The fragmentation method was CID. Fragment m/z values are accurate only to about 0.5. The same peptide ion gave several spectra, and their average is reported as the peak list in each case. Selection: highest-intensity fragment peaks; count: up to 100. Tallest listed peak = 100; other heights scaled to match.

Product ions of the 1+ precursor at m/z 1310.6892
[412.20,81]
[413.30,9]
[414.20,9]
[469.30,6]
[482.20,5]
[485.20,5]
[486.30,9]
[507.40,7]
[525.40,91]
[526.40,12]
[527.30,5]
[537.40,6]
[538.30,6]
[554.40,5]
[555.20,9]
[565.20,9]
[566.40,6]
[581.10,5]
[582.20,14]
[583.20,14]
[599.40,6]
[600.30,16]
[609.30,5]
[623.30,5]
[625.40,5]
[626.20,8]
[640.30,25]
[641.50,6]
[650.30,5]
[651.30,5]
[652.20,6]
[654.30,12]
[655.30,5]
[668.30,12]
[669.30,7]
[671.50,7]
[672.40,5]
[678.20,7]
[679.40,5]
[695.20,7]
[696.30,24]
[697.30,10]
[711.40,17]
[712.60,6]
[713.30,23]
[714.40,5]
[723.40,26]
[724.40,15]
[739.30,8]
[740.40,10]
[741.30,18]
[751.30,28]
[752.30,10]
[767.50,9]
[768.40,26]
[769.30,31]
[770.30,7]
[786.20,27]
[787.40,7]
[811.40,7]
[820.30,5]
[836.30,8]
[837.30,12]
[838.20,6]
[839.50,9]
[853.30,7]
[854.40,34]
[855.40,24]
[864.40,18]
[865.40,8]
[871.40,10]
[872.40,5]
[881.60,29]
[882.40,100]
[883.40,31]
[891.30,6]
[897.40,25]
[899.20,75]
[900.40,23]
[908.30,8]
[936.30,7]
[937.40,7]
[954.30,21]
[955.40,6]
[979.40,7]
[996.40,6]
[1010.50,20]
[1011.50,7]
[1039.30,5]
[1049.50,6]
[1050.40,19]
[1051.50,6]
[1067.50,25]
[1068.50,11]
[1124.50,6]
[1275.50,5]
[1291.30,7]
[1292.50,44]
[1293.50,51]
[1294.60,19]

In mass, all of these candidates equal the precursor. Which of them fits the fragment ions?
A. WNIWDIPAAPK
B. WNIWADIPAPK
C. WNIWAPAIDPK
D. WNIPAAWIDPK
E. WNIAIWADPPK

B
Matches (b and y ions) = 8 for A, 14 for B, 11 for C, 7 for D and 9 for E.

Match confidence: very strong, 99%
Interpreted peaks: 412.20 = y(4) | 525.40 = y(5) | 640.30 = y(6) | 711.40 = y(7) | 897.40 = y(8) | 1010.50 = y(9) | 414.20 = b(3) | 600.30 = b(4) | 786.20 = b(6) | 1067.50 = b(9) | 769.30 = b(6)-NH3 | 882.40 = b(7)-NH3 | 1049.50 = b(9)-H2O | 871.40 = a(7) | 1292.50 = p-H2O | 413.30 = y(4) iso1 | 526.40 = y(5) iso1 | 712.60 = y(7) iso1 | 770.30 = b(6)-NH3 iso1 | 883.40 = b(7)-NH3 iso1 | 1011.50 = y(9) iso1 | 1068.50 = b(9) iso1